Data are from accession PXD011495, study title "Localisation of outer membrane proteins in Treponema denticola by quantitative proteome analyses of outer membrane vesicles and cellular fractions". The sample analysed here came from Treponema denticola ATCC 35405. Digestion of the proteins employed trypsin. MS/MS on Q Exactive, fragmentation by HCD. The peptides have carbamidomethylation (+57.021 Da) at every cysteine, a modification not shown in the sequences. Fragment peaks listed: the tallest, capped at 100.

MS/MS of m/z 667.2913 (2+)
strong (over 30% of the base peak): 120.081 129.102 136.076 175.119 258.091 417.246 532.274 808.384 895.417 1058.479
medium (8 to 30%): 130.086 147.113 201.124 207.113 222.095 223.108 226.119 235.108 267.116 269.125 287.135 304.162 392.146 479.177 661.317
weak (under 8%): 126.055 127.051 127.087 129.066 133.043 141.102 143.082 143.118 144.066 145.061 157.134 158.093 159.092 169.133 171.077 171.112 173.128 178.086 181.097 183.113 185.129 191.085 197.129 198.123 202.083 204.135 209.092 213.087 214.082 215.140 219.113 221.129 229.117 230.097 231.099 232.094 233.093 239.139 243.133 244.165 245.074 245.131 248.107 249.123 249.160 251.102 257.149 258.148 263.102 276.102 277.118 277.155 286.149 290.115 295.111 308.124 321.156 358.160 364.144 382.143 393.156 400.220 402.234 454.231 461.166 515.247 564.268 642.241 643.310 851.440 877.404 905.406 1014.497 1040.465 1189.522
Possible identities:
#1 GSMYSFEDIER [secure]
Calculated mass: 1332.5656 Da; Bond coverage: 9 of 10; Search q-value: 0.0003; Protein: Transketolase (tkt, Q73N48); Species: Treponema denticola; Observed mass: 1332.568 Da; Order not shown by the fragments: G1-S2
Labelled peaks: 895.42 (y7) | 136.08 (imm Y) | 175.12 (y1) | 417.25 (y3) | 1058.48 (y8) | 258.09 (b3-H2O) | 808.38 (y6) | 120.08 (imm F) | 532.27 (y4) | 661.32 (y5) | 267.12 (int. MY-CO) | 235.11 (int. SF) | 207.11 (int. SF-CO) | 304.16 (y2) | 479.18 (int. SFED) | 223.11 (int. YS-CO) | 287.14 (y2-NH3) | 392.15 (int. FED) | 201.12 (int. DI-CO) | 158.09 (y1-NH3) | 251.10 (int. YS) | 276.10 (b3) | 877.40 (y7-H2O) | 1040.47 (y8-H2O) | 145.06 (b2) | 295.11 (int. MY) | 229.12 (int. DI) | 1189.52 (y9) | 277.12 (int. FE) | 643.31 (y5-H2O) | 248.11 (a3) | 215.14 (int. IE-CO) | 515.25 (y4-NH3) | 400.22 (y3-NH3) | 249.12 (int. FE-CO) | 243.13 (int. IE) | 127.05 (b2-H2O) | 358.16 (int. EDI) | 233.09 (int. YS-H2O) | 286.15 (y2-H2O) | 382.14 (int. SMY)